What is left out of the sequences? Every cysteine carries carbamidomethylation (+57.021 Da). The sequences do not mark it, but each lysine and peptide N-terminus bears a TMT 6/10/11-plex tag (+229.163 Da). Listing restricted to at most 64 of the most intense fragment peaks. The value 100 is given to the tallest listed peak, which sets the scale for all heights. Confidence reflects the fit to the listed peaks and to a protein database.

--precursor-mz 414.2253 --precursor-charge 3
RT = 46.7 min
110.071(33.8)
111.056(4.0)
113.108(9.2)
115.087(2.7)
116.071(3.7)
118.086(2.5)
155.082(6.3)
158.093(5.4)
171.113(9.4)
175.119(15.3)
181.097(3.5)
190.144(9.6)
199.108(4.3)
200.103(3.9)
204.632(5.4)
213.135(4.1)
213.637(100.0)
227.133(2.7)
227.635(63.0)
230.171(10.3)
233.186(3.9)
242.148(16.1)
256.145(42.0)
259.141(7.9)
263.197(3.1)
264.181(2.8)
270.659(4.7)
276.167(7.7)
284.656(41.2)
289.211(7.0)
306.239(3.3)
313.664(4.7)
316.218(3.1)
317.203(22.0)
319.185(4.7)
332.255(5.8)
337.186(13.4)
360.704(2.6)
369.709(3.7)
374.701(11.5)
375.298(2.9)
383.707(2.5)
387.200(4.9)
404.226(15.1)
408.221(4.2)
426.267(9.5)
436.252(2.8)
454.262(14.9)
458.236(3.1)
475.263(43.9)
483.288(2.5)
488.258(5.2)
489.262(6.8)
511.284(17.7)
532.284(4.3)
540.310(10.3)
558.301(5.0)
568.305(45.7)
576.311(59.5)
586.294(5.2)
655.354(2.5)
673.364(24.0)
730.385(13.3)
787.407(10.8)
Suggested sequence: SHGGPTAQTR - near certain, 99%
Elemental formula: C48[13C]4H86N17[15N]O17
Bond coverage: 9 of 9
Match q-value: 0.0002
Residues whose order the peaks leave open: none
Interpreted peaks:
H immonium: 110.071
internal-GP: 155.082
y1-NH3: 158.093
internal-PT-CO: 171.113
y1: 175.119
internal-PT-H2O: 181.097
internal-PT: 199.108
internal-AQ: 200.103
b2^2: 227.635
cleaved tag: 230.171
b3^2: 256.145
y2-NH3: 259.141
y2: 276.167
b4^2: 284.656
a1: 289.211
b1: 317.203
y6^2: 337.186
b6-H2O^2: 374.701
b6^2: 383.707
y3-NH3: 387.200
y3: 404.226
parent-H2O^3: 408.221
a2: 426.267
b2-H2O: 436.252
b2: 454.262
y4-NH3: 458.236
y4: 475.263
a3: 483.288
b3: 511.284
a4: 540.310
y5-H2O: 558.301
b4: 568.305
y5: 576.311
y6-H2O: 655.354
y6: 673.364
y7: 730.385
y8: 787.407

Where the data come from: The sample under study is from Synechococcus elongatus PCC 7942 = FACHB-805. The study asks how the circadian clock controls glycogen metabolism in the cyanobacterium Synechococcus elongatus PCC 7942, focusing on rhythmic condensation of glycogen synthase GlgA. Cells collected at dawn and dusk were separated into insoluble pellet and soluble supernatant fractions, and their proteomes were compared by TMT-labelled quantitative proteomics. Sample details: strain: PCC 7942; time: dawn; extract: soluble supernatant fraction. The sample was digested using trypsin. Acquired on Orbitrap Fusion Lumos with HCD.